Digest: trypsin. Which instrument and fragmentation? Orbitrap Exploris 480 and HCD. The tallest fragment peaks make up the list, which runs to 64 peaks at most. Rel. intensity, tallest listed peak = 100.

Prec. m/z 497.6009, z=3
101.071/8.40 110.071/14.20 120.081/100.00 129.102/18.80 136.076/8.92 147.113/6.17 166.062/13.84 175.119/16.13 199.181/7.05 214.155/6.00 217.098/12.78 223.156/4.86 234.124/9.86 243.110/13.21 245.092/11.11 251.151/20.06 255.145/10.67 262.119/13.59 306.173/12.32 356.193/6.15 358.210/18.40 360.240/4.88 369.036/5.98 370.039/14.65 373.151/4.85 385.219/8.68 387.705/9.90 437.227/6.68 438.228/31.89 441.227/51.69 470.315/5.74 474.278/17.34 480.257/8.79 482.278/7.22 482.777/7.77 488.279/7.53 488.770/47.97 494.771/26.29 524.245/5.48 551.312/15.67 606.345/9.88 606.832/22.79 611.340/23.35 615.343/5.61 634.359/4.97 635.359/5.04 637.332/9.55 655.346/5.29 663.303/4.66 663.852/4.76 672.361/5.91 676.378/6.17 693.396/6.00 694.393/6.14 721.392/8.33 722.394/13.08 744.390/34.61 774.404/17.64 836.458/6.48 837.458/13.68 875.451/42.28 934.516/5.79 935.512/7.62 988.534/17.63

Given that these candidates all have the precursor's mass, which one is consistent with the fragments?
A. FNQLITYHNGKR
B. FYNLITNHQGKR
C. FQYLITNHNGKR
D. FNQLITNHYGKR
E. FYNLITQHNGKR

Select A (FNQLITYHNGKR).

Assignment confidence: 0.99
Fragment annotation:
120.081	Imm-F
875.451	y7
438.228	y7++
494.771	y8++
611.340	y5
606.832	y10-NH3++
774.404	y6
988.534	y8
474.278	y4
175.119	y1
551.312	y9++
110.071	Imm-H
262.119	b2
243.110	internal-NQ
306.173	y5++
245.092	b2-NH3
387.705	y6++
234.124	a2
136.076	Imm-Y
101.071	Imm-Q
437.227	internal-HNGK
356.193	internal-NQL
672.361	y11++
615.343	y10++
360.240	y3
373.151	b3-NH3
663.852	y11-NH3++